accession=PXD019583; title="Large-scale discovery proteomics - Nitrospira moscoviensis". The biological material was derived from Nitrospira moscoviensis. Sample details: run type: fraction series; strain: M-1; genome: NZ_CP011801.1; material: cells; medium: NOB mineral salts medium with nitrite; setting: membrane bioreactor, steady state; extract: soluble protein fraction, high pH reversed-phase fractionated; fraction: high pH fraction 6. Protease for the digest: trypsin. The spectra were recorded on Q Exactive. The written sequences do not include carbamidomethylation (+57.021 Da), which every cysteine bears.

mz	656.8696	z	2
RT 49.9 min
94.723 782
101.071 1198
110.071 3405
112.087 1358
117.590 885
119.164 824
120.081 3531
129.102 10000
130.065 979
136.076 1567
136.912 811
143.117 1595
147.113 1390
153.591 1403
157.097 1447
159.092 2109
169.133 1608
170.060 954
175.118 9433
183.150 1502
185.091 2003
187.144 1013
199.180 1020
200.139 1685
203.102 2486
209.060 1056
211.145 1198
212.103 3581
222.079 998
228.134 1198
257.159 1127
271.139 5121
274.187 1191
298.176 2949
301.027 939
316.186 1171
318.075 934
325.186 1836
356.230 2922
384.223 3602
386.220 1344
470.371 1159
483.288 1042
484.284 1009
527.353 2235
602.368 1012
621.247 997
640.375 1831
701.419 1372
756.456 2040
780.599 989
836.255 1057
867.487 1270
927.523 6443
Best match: KAWPEVGSVLAR
Estimated confidence: probable
Could also be: none
Precursor error: -4.0 ppm
Intensity explained: 23%
Bonds covered: 5 of 11
Residues whose order the peaks leave open: K1-A2, P4-E5, G7-A11
Fragment ions: imm. R-NH3 112.09, imm. W 159.09, y1 175.12, b2 200.14, b3 386.22, y6 602.37, y7 701.42, y9 927.52